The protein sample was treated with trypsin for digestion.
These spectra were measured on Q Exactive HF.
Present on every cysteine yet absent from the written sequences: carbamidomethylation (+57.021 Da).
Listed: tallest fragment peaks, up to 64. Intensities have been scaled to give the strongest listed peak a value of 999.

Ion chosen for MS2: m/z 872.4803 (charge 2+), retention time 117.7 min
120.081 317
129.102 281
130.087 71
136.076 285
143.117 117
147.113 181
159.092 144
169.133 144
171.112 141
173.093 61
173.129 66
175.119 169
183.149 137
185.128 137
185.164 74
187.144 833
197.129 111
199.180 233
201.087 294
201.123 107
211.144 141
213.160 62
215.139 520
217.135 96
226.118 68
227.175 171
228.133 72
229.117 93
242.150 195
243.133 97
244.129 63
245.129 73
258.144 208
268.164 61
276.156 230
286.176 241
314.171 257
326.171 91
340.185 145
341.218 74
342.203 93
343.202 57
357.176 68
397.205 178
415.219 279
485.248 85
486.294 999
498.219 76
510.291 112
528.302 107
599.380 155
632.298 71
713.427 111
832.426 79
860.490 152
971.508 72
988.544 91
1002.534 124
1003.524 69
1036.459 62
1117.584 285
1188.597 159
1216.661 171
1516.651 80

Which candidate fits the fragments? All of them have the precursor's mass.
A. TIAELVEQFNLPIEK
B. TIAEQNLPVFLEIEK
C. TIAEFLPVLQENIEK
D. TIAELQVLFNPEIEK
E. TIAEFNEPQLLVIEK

A, peptide TIAELVEQFNLPIEK. b and y ions that find a matching peak: 13 for A, 5 for B, 5 for C, 7 for D and 5 for E.

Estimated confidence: 0.99
Fragment annotation:
m/z 147.11: y1
m/z 276.16: y2
m/z 486.29: y4
m/z 599.38: y5
m/z 713.43: y6
m/z 860.49: y7
m/z 988.54: y8
m/z 1117.58: y9
m/z 1216.66: y10
m/z 215.14: b2
m/z 286.18: b3
m/z 415.22: b4
m/z 528.30: b5
m/z 129.10: y1-H2O
m/z 130.09: y1-NH3
m/z 258.14: y2-H2O
m/z 971.51: y8-NH3
m/z 197.13: b2-H2O
m/z 268.16: b3-H2O
m/z 397.21: b4-H2O
m/z 510.29: b5-H2O
m/z 187.14: a2
m/z 173.09: internal-AE-CO
m/z 183.15: internal-LP-CO
m/z 185.13: internal-IA
m/z 185.16: internal-LV-CO
m/z 201.09: internal-AE
m/z 201.12: internal-VE-CO
m/z 211.14: internal-LP
m/z 213.16: internal-LV
m/z 228.13: internal-NL
m/z 229.12: internal-VE
m/z 243.13: internal-EL
m/z 314.17: internal-IAE
m/z 340.19: internal-PIE
m/z 342.20: internal-ELV
m/z 357.18: internal-VEQ
m/z 120.08: F immonium